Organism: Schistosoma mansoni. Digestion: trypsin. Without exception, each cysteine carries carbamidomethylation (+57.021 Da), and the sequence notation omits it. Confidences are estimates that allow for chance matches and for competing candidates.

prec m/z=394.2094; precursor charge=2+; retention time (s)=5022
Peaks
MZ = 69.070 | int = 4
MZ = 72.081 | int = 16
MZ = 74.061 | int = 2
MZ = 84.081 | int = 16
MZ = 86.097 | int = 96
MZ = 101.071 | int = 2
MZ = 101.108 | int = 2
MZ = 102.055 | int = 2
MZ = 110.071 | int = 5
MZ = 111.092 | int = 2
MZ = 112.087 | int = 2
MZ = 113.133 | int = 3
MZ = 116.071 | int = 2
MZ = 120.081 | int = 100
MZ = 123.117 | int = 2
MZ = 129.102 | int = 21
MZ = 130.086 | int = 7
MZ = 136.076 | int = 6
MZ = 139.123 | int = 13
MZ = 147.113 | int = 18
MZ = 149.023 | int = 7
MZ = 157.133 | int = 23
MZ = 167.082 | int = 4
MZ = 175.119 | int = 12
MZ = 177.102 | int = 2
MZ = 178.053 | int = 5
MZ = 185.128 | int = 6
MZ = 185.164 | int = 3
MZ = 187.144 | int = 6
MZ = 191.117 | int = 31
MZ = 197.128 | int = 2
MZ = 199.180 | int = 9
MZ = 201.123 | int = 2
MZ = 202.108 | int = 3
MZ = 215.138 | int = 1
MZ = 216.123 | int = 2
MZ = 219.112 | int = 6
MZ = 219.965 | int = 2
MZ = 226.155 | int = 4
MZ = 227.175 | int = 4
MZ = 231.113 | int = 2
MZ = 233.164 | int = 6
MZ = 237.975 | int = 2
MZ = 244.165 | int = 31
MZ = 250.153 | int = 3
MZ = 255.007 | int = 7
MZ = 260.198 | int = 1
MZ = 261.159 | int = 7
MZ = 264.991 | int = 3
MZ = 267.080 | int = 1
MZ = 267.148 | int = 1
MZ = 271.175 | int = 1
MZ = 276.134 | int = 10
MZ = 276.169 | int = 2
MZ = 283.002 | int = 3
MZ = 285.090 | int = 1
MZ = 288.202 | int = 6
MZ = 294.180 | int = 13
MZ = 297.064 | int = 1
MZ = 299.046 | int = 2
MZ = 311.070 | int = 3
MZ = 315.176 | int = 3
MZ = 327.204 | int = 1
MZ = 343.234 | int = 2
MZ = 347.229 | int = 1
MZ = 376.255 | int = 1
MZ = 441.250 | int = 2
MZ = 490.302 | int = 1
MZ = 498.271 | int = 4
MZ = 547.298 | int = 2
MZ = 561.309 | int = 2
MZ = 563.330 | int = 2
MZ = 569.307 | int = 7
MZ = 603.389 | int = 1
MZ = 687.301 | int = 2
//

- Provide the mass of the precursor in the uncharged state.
  Neutral mass = 2 × (m/z − 1.00728) = 786.404 Da.

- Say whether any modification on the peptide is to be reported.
  No, none to report.

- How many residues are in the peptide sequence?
  It contains 7 residues.

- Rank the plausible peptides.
  * AFAGFFK (99%)

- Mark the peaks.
  y1 (147.113); y2 (294.180); y3 (441.250); y4 (498.271); y5 (569.307); b2 (219.112); y1-H2O (129.102); y1-NH3 (130.086); y2-H2O (276.169); a2 (191.117); internal-FAG (276.134); imm K-NH3 (84.081); imm K (101.108); imm F (120.081)

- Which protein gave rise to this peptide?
  Cytochrome b-c1 complex subunit 8 (G4VIZ2), residues 24 to 30.

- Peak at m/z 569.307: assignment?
  mz=569.307; ion=y5; description=the last 5 residues (AGFFK), charge 1+

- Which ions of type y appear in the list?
  y1, y2, y3, y4 and y5.

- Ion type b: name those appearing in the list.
  b2.